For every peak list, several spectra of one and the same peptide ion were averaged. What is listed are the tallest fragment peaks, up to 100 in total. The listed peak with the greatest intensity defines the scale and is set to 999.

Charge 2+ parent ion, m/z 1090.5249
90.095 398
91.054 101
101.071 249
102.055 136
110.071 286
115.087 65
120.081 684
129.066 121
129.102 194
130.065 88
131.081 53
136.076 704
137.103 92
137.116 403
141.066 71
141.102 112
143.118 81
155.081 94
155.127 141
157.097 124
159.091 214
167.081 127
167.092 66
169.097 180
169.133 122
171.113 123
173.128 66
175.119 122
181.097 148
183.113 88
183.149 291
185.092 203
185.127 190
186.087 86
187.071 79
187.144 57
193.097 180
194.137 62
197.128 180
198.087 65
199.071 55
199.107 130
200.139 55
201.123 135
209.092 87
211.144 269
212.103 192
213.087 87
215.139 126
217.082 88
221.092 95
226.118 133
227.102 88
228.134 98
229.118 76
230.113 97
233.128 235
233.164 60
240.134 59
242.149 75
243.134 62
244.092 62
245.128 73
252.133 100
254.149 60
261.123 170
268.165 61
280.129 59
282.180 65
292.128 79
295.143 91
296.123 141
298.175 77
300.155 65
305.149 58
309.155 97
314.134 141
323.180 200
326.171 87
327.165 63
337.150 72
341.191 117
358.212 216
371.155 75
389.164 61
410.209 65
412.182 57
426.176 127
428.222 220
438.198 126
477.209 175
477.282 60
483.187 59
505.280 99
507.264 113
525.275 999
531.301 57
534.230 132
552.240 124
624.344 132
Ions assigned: [(155.13, "y1+ +K(+8.01)"), (341.19, "y3+ +EG"), (428.22, "y4+ +S"), (525.28, "y5+ +P"), (624.34, "y6+ +V"), (227.10, "b2+ +EP"), (137.12, "y1-H2O+"), (194.14, "y2-H2O+"), (323.18, "y3-H2O+"), (410.21, "y4-H2O+"), (507.26, "y5-H2O+"), (209.09, "b2-H2O+"), (280.13, "b3-H2O+"), (337.15, "b4-H2O+"), (438.20, "b5-H2O+"), (552.24, "b7-H2O+"), (102.06, "a1+"), (199.11, "a2+"), (212.10, "internal-AGT-H2O"), (226.12, "internal-PAG"), (230.11, "internal-AGT"), (296.12, "internal-PSE-H2O"), (314.13, "internal-PSE"), (326.17, "internal-DPI"), (327.17, "internal-PAGT"), (358.21, "internal-PIF"), (371.16, "internal-PSEG"), (483.19, "internal-FGYD"), (505.28, "internal-PIFF"), (120.08, "immonium F"), (136.08, "immonium Y")]
Ranking:
- EPAGTGGFGYDPIFFVPSEGK(+8.01) (0.90)
Mods: a heavy SILAC label on K21
Chemical formula: C96[13C]6H142N20[15N]2O31
Calculated monoisotopic mass: 2179.0353 Da
Source protein: dITP/XTP pyrophosphatase (rdgB, P52061)
Protein's organism: Escherichia coli

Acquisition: Species sampled: Escherichia coli. Fragmentation method: HCD.